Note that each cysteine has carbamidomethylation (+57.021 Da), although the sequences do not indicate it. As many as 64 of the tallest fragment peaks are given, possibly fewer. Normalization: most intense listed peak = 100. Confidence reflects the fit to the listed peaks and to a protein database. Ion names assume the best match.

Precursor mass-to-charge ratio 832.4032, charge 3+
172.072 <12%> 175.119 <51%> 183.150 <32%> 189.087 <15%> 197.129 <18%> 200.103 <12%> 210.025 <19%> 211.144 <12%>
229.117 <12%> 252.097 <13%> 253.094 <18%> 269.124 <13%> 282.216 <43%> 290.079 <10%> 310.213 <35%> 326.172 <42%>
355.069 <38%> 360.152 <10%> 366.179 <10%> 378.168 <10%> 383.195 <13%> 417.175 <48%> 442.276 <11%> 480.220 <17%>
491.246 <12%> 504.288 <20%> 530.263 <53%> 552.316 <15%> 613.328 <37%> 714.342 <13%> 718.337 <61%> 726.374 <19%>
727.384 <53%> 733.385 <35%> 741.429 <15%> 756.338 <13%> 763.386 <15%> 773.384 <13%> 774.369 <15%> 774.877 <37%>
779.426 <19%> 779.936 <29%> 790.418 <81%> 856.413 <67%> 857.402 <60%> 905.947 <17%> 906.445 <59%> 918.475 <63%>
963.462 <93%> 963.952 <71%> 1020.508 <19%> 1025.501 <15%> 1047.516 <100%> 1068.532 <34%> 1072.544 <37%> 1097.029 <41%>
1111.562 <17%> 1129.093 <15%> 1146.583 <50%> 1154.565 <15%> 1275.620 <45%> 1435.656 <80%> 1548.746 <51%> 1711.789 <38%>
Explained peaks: 172.072 int NG; 175.119 y1; 183.150 int PI-CO; 189.087 b2; 211.144 int PI; 229.117 int ID; 269.124 int NGP; 290.079 int CE; 326.172 int PID; 360.152 b4; 378.168 int DVY; 383.195 int GPID; 504.288 y4; 718.337 y12^2+; 733.385 y6; 773.384 y7-NH3; 774.877 y13^2+; 790.418 y7; 856.413 y14^2+; 905.947 y15^2+; 918.475 y8; 963.462 y16^2+; 1047.516 y9; 1068.532 y18^2+; 1097.029 y19^2+; 1146.583 y10; 1275.620 y11; 1435.656 y12; 1548.746 y13; 1711.789 y14
Possible sequences:
- STNGPIDVYLCEVEQGQTSNKR [confident]
Modified residues: only the fixed ones
Theoretical neutral mass: 2494.1758 Da
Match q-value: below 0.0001
Neutral mass: 2494.188 Da
Residues whose order the peaks leave open: S1-T2, P5-I6, Q17-T18, S19-K21

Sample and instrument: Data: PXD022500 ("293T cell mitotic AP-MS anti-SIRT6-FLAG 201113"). In terms of species, the sample is from Homo sapiens. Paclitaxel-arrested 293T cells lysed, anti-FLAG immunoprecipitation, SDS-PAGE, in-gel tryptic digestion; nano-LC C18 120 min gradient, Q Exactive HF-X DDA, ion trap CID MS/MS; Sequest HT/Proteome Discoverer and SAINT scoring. The sample: strain: HEK293T; material: cells; treatment: paclitaxel (mitotic arrest); time: mitosis; medium: DMEM with 10% fetal bovine serum; extract: anti-FLAG immunoprecipitation, in-gel digest. The proteins underwent trypsin digestion. Fragmentation used: HCD.